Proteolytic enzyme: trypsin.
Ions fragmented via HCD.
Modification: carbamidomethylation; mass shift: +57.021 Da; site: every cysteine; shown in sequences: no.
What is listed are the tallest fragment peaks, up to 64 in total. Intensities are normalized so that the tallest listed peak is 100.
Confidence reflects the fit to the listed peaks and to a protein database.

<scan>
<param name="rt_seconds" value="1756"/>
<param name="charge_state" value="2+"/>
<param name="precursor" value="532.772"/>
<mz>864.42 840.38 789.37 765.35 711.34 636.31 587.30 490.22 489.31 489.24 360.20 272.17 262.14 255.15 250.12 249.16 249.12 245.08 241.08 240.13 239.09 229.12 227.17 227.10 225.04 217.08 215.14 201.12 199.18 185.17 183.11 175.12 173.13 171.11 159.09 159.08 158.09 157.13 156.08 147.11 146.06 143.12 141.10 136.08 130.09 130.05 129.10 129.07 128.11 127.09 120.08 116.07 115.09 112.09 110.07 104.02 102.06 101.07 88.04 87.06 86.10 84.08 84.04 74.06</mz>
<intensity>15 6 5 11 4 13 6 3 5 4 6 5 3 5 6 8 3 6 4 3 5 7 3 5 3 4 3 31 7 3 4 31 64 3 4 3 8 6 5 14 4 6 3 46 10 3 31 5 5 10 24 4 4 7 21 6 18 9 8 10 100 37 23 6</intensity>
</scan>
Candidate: SIVEFENAR
Posterior probability: 0.75
Other possibilities: SLVEFENAR 0.20
Neutral mass: 1063.529 Da
Identified fragments (top candidate): 175.12 y1+, 360.20 y3+, 489.24 y4+, 636.31 y5+, 765.35 y6+, 864.42 y7+, 201.12 b2+, 158.09 y1-NH3+, 183.11 b2-H2O+, 173.13 a2+, 229.12 int VE, 84.04 imm E-H2O, 86.10 imm L/I, 87.06 imm N, 102.06 imm E, 112.09 imm R-NH3, 120.08 imm F